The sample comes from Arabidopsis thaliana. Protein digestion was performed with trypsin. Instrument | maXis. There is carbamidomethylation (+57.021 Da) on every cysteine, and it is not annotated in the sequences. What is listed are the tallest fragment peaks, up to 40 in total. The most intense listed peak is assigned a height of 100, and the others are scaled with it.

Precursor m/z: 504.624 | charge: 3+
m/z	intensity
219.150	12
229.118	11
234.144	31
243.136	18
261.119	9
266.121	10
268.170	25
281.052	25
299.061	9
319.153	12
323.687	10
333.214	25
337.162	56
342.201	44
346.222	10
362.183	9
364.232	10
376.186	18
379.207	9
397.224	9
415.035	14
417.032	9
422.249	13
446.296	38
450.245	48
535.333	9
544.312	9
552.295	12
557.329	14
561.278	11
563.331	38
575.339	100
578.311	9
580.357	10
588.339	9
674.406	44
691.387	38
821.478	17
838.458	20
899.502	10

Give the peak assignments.
234.14 [y2 +SK], 333.21 [y3 +V], 446.30 [y4 +L], 575.34 [y5 +E], 674.41 [y6 +V], 821.48 [y7 +F], 337.16 [b3 +AQH], 450.25 [b4 +L], 563.33 [b5 +L], 691.39 [b6 +Q], 838.46 [b7 +F], 557.33 [y5-H2O], 319.15 [b3-H2O], 422.25 [a4], 535.33 [a5], 229.12 [int(VE)], 243.14 [int(EL)], 342.20 [int(VEL)], 364.23 [int(HLL)], 376.19 [int(FVE)], 379.21 [int(QHL)]

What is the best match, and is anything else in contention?
1. AQHLLQFVELVSK (confidence 0.99)